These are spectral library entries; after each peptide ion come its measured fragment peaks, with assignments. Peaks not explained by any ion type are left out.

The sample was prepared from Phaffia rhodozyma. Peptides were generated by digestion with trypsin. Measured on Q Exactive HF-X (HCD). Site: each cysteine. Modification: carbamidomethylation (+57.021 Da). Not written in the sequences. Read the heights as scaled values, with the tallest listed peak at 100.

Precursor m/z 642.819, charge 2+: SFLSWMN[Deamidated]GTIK
  MZ: 207.113; intensity: 100; ion: a2
  MZ: 235.108; intensity: 68; ion: b2
  MZ: 937.444; intensity: 47; ion: y8
  MZ: 533.293; intensity: 34; ion: y5
  MZ: 664.333; intensity: 31; ion: y6
  MZ: 850.412; intensity: 23; ion: y7
  MZ: 1050.529; intensity: 22; ion: y9
  MZ: 418.266; intensity: 19; ion: y4
  MZ: 120.081; intensity: 13; ion: imm. F
  MZ: 201.123; intensity: 10; ion: LS internal
  MZ: 348.192; intensity: 9; ion: b3
  MZ: 159.092; intensity: 8; ion: imm. W
  MZ: 173.128; intensity: 6; ion: LS-28 internal
  MZ: 147.113; intensity: 6; ion: y1
  MZ: 435.223; intensity: 5; ion: b4
  MZ: 417.212; intensity: 5; ion: b4-18
  MZ: 919.434; intensity: 5; ion: y8-18
  MZ: 129.102; intensity: 4; ion: y1-18
  MZ: 274.118; intensity: 4; ion: SW internal
  MZ: 646.324; intensity: 4; ion: y6-18
  MZ: 1032.516; intensity: 4; ion: y9-18
  MZ: 515.282; intensity: 4; ion: y5-18
  MZ: 400.253; intensity: 4; ion: y4-18
  MZ: 361.244; intensity: 3; ion: y3
  MZ: 233.165; intensity: 3; ion: FL-28 internal
  MZ: 260.197; intensity: 3; ion: y2
  MZ: 130.086; intensity: 3; ion: y1-17
  MZ: 832.403; intensity: 2; ion: y7-18
  MZ: 330.181; intensity: 2; ion: b3-18
  MZ: 246.124; intensity: 2; ion: SW-28 internal
  MZ: 256.107; intensity: 2; ion: SW-18 internal
  MZ: 261.159; intensity: 2; ion: FL internal
Posterior probability: 99%

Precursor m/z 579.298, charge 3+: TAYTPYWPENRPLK
  MZ: 136.076; intensity: 100; ion: imm. Y
  MZ: 853.488; intensity: 99; ion: y7
  MZ: 145.097; intensity: 90; ion: a2
  MZ: 650.346; intensity: 51; ion: y10^2
  MZ: 173.092; intensity: 43; ion: b2
  MZ: 159.092; intensity: 42; ion: imm. W
  MZ: 1039.567; intensity: 26; ion: y8
  MZ: 147.113; intensity: 23; ion: y1
  MZ: 129.102; intensity: 23; ion: y1-18
  MZ: 427.250; intensity: 19; ion: y7^2
  MZ: 520.290; intensity: 19; ion: y8^2
  MZ: 447.203; intensity: 19; ion: PYW internal
  MZ: 511.774; intensity: 12; ion: y8-17^2
  MZ: 362.170; intensity: 11; ion: YTP internal
  MZ: 336.155; intensity: 11; ion: b3
  MZ: 627.391; intensity: 10; ion: y5
  MZ: 1299.681; intensity: 10; ion: y10
  MZ: 130.086; intensity: 10; ion: y1-17
  MZ: 1202.624; intensity: 9; ion: y9
  MZ: 836.465; intensity: 8; ion: y7-17
  MZ: 835.473; intensity: 7; ion: y7-18
  MZ: 497.246; intensity: 6; ion: PENR internal
Posterior probability: 99%

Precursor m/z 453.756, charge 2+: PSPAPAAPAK
  MZ: 554.330; intensity: 100; ion: y6
  MZ: 722.420; intensity: 57; ion: y8
  MZ: 157.097; intensity: 54; ion: a2
  MZ: 315.202; intensity: 46; ion: y3
  MZ: 277.668; intensity: 43; ion: y6^2
  MZ: 185.092; intensity: 43; ion: b2
  MZ: 129.102; intensity: 38; ion: y1-18
  MZ: 147.113; intensity: 34; ion: y1
  MZ: 361.714; intensity: 26; ion: y8^2
  MZ: 130.086; intensity: 22; ion: y1-17
  MZ: 625.366; intensity: 19; ion: y7
  MZ: 809.453; intensity: 18; ion: y9
  MZ: 386.239; intensity: 12; ion: y4
  MZ: 200.139; intensity: 8; ion: y2-18
  MZ: 353.181; intensity: 7; ion: b4
Posterior probability: 99%